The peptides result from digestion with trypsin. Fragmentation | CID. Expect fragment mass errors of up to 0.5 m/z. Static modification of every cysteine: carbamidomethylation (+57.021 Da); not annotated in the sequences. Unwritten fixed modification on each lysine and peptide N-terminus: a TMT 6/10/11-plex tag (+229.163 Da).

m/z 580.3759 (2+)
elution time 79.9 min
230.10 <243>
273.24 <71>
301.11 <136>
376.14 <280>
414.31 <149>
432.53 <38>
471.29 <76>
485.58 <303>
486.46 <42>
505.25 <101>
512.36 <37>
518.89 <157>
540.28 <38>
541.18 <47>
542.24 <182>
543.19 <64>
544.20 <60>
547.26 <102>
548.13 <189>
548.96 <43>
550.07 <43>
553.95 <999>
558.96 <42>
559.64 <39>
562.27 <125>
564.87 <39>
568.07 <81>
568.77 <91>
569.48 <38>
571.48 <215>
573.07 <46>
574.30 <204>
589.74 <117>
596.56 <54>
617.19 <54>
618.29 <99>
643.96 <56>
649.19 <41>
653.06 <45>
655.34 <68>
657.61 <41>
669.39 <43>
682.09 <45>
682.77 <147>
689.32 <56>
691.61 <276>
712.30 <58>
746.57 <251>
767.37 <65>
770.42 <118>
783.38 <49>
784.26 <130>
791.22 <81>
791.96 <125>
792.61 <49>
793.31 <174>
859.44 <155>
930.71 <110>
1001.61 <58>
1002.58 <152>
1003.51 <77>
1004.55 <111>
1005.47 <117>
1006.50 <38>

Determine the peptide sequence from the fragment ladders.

With a charge of 2+, the precursor at m/z 580.3759 amounts to 1158.737 Da as a neutral molecule.

Take water plus a proton (19.018) as the start and read the y series from the C-terminus:
y1 376.14: +357.12 = K(+229.16)
y2 505.25: +129.11 = E
y3 618.29: +113.04 = L/I
y4 689.32: +71.03 = A
y6 859.44: +170.12 = perhaps A + V, or G + L/I (order unknown)
Subtracting the last y ion from MH+: 300.30 = A with the terminal +229.16

b ions read from the N-terminal end; the starting point is a proton (1.007):
b1 301.11: +300.10 = A with the terminal +229.16
b2 414.31: +113.20 = L/I
b3 471.29: +56.98 = G
b4 542.24: +70.95 = A
b5 655.34: +113.10 = L/I
b6 784.26: +128.92 = E
Subtract the last b ion from the whole peptide (MH+, less water): 357.47 = K(+229.16)

The peptide that matches is ALGALEK, with a calculated mass of 1158.738 Da. The mass differences alone cannot distinguish L from I.

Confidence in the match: 99%
Interpreted peaks:
a1	273.24
b1	301.11
y1	376.14
b2	414.31
b3	471.29
y2	505.25
b4	542.24
b4 isotope	543.19
precursor-H2O++	571.48
y3	618.29
b5	655.34
y4	689.32
b6	784.26
y6	859.44